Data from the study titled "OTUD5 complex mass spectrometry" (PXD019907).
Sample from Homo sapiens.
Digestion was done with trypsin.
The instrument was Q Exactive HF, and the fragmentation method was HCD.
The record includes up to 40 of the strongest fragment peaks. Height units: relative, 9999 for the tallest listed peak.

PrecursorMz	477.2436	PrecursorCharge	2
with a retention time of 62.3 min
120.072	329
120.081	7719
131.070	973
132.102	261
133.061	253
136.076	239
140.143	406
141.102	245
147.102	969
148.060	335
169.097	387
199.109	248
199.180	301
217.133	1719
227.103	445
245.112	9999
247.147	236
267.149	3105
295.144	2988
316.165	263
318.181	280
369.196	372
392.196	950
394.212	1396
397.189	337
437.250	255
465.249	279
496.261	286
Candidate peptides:
1. FFVAPFPE: very strong
Chemical formula: C50H64N8O11 | Calculated monoisotopic mass: 952.4695 Da | Error: +3.3 ppm | Explained intensity: 77% | From protein: Alpha-S1-casein (CSN1S1, P02662) | Protein positions: 38-45 | Neutral mass: 952.473 Da | Order not fixed by the main ion series: P5-F6
Annotated peaks: 120.081: F immonium, 141.102: internal AP-CO, 148.060: y1, 169.097: internal AP, 227.103: y2-H2O, 245.112: y2, 267.149: a2, 295.144: b2, 316.165: internal APF, 318.181: internal FVA, 394.212: b3, 465.249: b4